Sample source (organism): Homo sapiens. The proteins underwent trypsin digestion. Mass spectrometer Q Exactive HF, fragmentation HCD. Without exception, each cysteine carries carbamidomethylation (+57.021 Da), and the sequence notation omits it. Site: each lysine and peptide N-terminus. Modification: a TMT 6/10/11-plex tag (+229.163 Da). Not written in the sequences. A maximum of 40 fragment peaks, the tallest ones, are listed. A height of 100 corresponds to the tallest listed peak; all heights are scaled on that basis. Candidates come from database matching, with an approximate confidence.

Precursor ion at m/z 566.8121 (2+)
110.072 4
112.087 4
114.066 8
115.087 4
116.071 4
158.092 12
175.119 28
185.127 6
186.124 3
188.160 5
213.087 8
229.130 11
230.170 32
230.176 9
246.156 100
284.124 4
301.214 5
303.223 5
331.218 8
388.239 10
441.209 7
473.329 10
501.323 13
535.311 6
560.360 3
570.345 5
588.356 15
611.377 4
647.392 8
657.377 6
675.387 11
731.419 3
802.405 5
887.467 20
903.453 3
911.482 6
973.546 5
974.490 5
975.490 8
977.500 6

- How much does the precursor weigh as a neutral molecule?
  It comes to 1131.610 Da, via (m/z − 1.00728) × 2.

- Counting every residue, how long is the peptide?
  A total of 9 residues.

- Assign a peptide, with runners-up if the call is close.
  TGLSSPDAR (confidence 99%)

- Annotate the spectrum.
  [(112.087, "imm. R-NH3"), (158.092, "y1-NH3"), (175.119, "y1"), (213.087, "int. PD"), (229.130, "y2-NH3"), (230.170, "tag ion"), (246.156, "y2"), (284.124, "int. PDA"), (303.223, "a1"), (331.218, "b1"), (388.239, "b2"), (441.209, "y4-NH3"), (473.329, "a3"), (501.323, "b3"), (560.360, "a4"), (570.345, "b4-H2O"), (588.356, "b4"), (647.392, "a5"), (657.377, "b5-H2O"), (675.387, "b5"), (802.405, "y8"), (887.467, "b7")]

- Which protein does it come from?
  Nuclear factor of activated T-cells, cytoplasmic 2 (NFATC2, Q13469), residues 733 to 741.

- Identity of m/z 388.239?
  m/z 388.239 corresponds to b2, i.e. the first 2 residues (TG), charge 1+.

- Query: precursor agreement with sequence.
  Computed m/z 566.8116, giving +0.8 ppm error.